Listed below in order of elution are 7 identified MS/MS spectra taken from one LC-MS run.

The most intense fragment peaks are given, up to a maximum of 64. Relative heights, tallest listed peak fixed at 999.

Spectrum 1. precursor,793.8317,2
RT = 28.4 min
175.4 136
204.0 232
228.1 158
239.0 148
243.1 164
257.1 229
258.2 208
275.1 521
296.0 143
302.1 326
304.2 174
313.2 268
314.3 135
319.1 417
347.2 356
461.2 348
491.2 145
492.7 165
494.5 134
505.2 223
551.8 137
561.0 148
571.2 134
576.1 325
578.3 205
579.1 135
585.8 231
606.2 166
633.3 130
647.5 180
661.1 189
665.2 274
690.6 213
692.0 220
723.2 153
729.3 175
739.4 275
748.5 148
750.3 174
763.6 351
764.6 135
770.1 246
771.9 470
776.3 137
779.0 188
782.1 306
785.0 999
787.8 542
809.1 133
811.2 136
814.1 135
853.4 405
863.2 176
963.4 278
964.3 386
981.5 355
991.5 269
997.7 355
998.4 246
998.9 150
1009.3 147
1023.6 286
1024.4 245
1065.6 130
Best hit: WC[Carbamidomethyl]GTTQNYDADQK, fairly confident
Mods: carbamidomethylation on C2
Calculated mass: 1585.6467 Da
Protein's organism: Mus musculus
Fragment matches:
ion	m/z
y2	275.1
y4	461.2
y5	576.1
y6	739.4
y7	853.4
y8	981.5
y8++	491.2
b2	347.2
b4	505.2
b5	606.2
y2-H2O	257.1
y8-H2O	963.4
a2	319.1
a5	578.3
precursor-H2O++	785.0

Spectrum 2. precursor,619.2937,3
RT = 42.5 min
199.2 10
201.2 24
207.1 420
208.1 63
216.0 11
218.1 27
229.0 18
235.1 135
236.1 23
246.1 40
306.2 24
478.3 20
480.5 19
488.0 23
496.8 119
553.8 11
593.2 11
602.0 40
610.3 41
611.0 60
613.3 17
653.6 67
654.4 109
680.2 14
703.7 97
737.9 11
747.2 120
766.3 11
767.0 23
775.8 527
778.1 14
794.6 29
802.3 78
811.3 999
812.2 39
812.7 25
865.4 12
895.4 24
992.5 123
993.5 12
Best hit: FSASSLSASGPESGVTTDR, fairly confident
Mods: none
Calculated mass: 1854.8595 Da
Protein's organism: Mus musculus
Fragment matches:
ion	m/z
y16++	775.8
y17++	811.3
b2	235.1
b3	306.2
b10	895.4
b11	992.5
b11++	496.8
y16-H2O++	767.0
b11-H2O++	488.0
a2	207.1
b11 isotope	993.5

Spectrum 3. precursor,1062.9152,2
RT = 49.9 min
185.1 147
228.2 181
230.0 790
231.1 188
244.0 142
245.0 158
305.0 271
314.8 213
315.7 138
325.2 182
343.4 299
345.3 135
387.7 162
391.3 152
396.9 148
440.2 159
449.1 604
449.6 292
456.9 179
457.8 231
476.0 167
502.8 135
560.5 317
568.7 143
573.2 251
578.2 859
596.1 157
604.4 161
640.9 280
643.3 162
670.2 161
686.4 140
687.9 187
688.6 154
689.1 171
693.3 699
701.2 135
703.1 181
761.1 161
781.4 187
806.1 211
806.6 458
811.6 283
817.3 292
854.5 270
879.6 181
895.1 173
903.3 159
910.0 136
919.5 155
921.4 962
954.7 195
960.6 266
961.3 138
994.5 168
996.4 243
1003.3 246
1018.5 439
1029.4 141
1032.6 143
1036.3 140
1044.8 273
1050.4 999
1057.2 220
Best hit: DGGLDDDEEEEDLDEGSGTK, confident
Mods: none
Calculated mass: 2123.8138 Da
Protein's organism: Mus musculus
Fragment matches:
ion	m/z
y3	305.0
y5	449.1
y6	578.2
y7	693.3
y8	806.6
y9	921.4
y10	1050.4
b3	230.0
b6	573.2
b8	817.3
y9-H2O	903.3
b4-H2O	325.2
b5-H2O	440.2
b7-H2O	670.2
b10-H2O	1057.2

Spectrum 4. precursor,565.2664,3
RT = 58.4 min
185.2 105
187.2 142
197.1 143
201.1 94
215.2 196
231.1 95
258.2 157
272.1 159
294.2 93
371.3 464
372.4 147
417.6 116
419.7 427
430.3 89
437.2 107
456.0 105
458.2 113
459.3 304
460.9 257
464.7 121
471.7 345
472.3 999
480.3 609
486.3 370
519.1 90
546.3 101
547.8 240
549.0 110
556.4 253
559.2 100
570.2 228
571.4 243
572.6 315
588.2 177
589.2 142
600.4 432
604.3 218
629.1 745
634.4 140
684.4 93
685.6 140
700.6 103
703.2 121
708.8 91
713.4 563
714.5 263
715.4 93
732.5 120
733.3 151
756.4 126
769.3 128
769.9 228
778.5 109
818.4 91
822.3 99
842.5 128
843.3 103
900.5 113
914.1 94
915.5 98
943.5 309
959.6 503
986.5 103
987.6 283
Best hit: EIC[Carbamidomethyl]NAYTELNDPVR, confident
Mods: carbamidomethylation on C3
Calculated mass: 1692.7777 Da
Protein's organism: Mus musculus
Fragment matches:
ion	m/z
y3	371.3
y4	486.3
y5	600.4
y6	713.4
y7	842.5
y8	943.5
y8++	472.3
b5	588.2
b9++	547.8
b6-H2O	733.3
a2	215.2
y3 isotope	372.4
y6 isotope	714.5

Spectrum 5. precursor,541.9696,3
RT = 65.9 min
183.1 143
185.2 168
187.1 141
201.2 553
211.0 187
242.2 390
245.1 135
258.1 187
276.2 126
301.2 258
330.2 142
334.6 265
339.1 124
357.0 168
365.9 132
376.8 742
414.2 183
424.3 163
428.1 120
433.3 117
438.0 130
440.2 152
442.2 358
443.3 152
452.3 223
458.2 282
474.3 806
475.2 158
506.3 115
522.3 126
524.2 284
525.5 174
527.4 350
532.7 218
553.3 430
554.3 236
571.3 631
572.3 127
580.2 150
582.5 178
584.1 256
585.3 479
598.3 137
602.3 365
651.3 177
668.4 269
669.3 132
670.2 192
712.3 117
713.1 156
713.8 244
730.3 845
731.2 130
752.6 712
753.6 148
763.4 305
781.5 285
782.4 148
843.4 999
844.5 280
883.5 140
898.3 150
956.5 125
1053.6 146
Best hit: LQESLPILQQPTEK, confident
Mods: none
Calculated mass: 1622.8879 Da
Protein's organism: Mus musculus
Fragment matches:
ion	m/z
y2	276.2
y4	474.3
y5	602.3
y6	730.3
y6++	365.9
y7	843.4
y8	956.5
y9	1053.6
y9++	527.4
y10++	584.1
b2	242.2
b4	458.2
b5	571.3
b6	668.4
b7	781.5
y2-H2O	258.1
y5-NH3	585.3
b4-H2O	440.2
b5-H2O	553.3
b7-H2O	763.4
y4 isotope	475.2
b5 isotope	572.3
b6 isotope	669.3
y6 isotope	731.2
b7 isotope	782.4
y7 isotope	844.5

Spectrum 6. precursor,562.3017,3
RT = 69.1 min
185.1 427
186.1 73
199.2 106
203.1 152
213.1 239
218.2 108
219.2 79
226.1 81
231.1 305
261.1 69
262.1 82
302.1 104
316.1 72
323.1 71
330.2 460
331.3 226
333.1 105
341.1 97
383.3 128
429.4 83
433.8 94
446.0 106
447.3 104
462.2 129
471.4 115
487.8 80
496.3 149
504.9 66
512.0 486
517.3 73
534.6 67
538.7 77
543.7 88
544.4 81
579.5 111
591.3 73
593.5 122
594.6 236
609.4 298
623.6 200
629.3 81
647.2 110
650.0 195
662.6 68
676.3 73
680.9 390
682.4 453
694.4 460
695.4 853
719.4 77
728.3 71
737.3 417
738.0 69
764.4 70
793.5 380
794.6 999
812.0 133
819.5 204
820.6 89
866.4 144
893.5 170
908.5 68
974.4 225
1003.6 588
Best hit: RPEILPLFQEAEDK, fairly confident
Mods: none
Calculated mass: 1683.8832 Da
Protein's organism: Mus musculus
Fragment matches:
ion	m/z
y2	262.1
y4	462.2
y5	591.3
y6	719.4
y7	866.4
y7++	433.8
b3	383.3
b4	496.3
b5	609.4
b7	819.5
a2	226.1
b7 isotope	820.6

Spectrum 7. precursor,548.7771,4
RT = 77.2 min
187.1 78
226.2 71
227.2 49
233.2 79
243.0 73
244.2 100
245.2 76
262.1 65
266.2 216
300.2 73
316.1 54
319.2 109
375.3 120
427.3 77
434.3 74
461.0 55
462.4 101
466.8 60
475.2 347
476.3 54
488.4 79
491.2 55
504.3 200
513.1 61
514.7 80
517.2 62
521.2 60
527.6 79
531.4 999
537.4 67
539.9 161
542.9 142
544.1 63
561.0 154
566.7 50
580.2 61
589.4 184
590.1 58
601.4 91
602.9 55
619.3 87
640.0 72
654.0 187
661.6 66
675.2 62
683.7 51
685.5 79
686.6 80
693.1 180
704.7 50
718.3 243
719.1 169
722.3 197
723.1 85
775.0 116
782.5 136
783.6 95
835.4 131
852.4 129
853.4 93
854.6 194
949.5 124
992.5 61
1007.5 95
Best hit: LGHSHAFWALGEELLPDSGR, confident
Mods: none
Calculated mass: 2191.0811 Da
Protein's organism: Mus musculus
Fragment matches:
ion	m/z
y3	319.2
y4	434.3
y5	531.4
y5++	266.2
b9	1007.5
b10++	561.0
b11++	589.4
b12++	654.0
b13++	718.3
b14++	775.0
b9++ or a5	504.3
y13++ or a7	722.3

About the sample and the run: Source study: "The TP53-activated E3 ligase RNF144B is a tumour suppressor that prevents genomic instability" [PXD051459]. The sample was obtained from Mus musculus. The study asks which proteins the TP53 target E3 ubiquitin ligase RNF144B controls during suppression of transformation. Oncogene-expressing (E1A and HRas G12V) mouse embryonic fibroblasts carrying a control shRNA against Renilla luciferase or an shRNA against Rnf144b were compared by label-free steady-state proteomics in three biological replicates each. Sample conditions: material: oncogene-expressing (E1A, HRas G12V) mouse embryonic fibroblasts; genotype: control shRNA (Renilla); medium: DMEM with 10% FBS. The proteins underwent trypsin digestion. MS instrument: Orbitrap Eclipse | fragmentation: HCD. Fragments were measured at unit resolution, so match them within 0.5 m/z.